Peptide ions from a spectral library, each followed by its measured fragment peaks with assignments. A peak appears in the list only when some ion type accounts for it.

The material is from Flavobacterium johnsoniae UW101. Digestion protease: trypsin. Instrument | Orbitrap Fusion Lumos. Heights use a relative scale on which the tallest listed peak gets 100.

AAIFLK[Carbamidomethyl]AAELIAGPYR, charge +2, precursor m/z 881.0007
m/z = 143.0807 rel = 3 label = b2, m/z = 175.1179 rel = 6 label = y1
m/z = 185.1279 rel = 3 label = internal-AI, m/z = 233.1639 rel = 9 label = internal-IF-28
m/z = 256.1643 rel = 44 label = b3, m/z = 261.1581 rel = 9 label = internal-IF
m/z = 272.1220 rel = 2 label = internal-AAE, m/z = 314.1704 rel = 2 label = internal-AEL
m/z = 321.1550 rel = 2 label = y2-17, m/z = 332.1956 rel = 8 label = internal-AIF
m/z = 375.2373 rel = 11 label = a4, m/z = 385.2057 rel = 3 label = internal-AAEL
m/z = 403.2321 rel = 16 label = b4, m/z = 418.2066 rel = 7 label = y3-17
m/z = 435.2330 rel = 3 label = y3, m/z = 475.2278 rel = 10 label = y4-17
m/z = 492.2540 rel = 15 label = y4, m/z = 516.3181 rel = 3 label = b5
m/z = 546.2645 rel = 5 label = y5-17, m/z = 563.2904 rel = 16 label = y5
m/z = 623.3478 rel = 9 label = y11^2, m/z = 676.3736 rel = 10 label = y6
m/z = 753.4293 rel = 2 label = y13^2, m/z = 772.4662 rel = 5 label = b7
m/z = 789.4578 rel = 22 label = y7, m/z = 918.4987 rel = 16 label = y8
m/z = 989.5356 rel = 43 label = y9, m/z = 1060.5714 rel = 100 label = y10
m/z = 1245.6869 rel = 56 label = y11, m/z = 1358.7708 rel = 27 label = y12
m/z = 1505.8347 rel = 19 label = y13
How sure: strong, 90%